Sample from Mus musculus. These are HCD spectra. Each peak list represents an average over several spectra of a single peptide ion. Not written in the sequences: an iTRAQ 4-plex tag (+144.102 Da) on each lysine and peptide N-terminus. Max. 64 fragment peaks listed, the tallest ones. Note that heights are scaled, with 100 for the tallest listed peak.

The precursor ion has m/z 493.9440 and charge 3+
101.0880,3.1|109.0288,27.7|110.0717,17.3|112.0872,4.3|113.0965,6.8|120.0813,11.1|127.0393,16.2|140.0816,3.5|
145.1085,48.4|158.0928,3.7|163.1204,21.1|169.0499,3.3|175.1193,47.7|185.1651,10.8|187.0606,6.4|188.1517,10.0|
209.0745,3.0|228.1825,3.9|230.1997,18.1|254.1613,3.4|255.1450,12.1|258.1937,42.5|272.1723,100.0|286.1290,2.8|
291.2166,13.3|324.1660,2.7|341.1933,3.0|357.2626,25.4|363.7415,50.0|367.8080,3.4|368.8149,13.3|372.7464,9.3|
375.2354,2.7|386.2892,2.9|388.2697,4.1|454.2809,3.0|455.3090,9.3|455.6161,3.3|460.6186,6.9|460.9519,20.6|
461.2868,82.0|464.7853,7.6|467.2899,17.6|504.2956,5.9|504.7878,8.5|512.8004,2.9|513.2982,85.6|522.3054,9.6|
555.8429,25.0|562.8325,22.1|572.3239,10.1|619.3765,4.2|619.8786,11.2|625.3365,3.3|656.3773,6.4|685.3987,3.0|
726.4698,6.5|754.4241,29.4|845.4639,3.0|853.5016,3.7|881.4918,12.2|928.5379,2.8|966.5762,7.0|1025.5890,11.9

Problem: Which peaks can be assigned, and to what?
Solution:
  175.1193 y(1) +R
  272.1723 y(2) +P
  258.1937 b(1) +L
  357.2626 b(2) +V
  656.3773 b(5) +PSD
  464.7853 b(6)(2+) +K
  158.0928 y(1)-NH3
  254.1613 y(2)-H2O
  255.1450 y(2)-NH3
  341.1933 y(3)-H3PO4
  454.2809 y(4)-H3PO4
  726.4698 y(5)-H3PO4
  363.7415 y(5)-H3PO4(2+)
  1025.5890 y(8)-H3PO4
  513.2982 y(8)-H3PO4(2+)
  562.8325 y(9)-H3PO4(2+)
  555.8429 b(8)-H3PO4(2+)
  230.1997 a(1)
  461.2868 precursor-H3PO4(3+)
  386.2892 int(KL)
  572.3239 int(PSDK)
  685.3987 int(PSDKL)
  112.0872 Imm-R-NH3
  145.1085 cleaved tag

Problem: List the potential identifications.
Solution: LVPSDKLS[Phospho]PR (0.99)

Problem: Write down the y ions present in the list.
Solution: y1 and y2.

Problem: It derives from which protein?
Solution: Centrosomal protein of 170 kDa (Cep170, Q6A065), residues 1181 to 1190.